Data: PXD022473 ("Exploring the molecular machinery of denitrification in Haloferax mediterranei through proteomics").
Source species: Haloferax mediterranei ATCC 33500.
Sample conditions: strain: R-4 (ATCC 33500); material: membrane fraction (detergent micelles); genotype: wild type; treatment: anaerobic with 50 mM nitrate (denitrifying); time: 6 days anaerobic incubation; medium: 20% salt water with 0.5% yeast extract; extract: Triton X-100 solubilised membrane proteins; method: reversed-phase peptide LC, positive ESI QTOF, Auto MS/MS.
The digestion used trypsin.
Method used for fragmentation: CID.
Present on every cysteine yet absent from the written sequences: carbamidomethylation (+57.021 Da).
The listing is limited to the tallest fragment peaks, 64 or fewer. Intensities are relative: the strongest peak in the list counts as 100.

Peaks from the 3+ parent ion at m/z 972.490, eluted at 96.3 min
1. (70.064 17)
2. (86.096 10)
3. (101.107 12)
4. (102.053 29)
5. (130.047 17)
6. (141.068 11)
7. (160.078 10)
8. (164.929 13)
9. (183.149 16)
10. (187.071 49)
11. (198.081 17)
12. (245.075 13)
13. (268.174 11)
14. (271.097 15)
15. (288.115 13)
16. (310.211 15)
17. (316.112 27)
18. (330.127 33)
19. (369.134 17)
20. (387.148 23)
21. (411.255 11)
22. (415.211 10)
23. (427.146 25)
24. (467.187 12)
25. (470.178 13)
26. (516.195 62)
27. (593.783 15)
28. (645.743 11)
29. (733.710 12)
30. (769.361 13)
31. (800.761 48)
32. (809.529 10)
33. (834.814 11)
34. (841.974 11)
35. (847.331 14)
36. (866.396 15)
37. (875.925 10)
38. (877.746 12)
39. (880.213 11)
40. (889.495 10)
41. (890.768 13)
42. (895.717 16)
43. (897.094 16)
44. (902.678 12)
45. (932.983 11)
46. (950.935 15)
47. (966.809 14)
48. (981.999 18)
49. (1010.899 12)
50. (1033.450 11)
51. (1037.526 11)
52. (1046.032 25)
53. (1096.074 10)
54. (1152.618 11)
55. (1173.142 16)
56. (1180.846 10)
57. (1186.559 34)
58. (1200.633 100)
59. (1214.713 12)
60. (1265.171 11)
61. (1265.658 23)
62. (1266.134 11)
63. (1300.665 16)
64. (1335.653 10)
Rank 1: GEEAEPLVQVLNVTHIPDQTPNEMVR
ID confidence: fairly confident
Chemical formula: C125H203N35O43S | Calculated mass: 2914.4495 Da | Matched intensity: 49% | Cleavages seen: 9 of 25 | Protein's organism: Haloferax mediterranei
Fragment matches: 1186.559 is y10, 593.783 is y10(2+), 769.361 is y13(2+), 875.925 is y15(2+), 981.999 is y17(2+), 1046.032 is y18(2+), 1200.633 is y21(2+), 1265.171 is y22(2+), 1300.665 is y23(2+), 187.071 is b2, 316.112 is b3, 387.148 is b4, 516.195 is b5, 1037.526 is y18-17(2+), 369.134 is b4-18, 288.115 is a3, 966.809 is precursor-17(3+), 310.211 is internal PLV, 330.127 is internal EEA, 70.064 is immonium P, 86.096 is immonium L/I, 102.053 is immonium E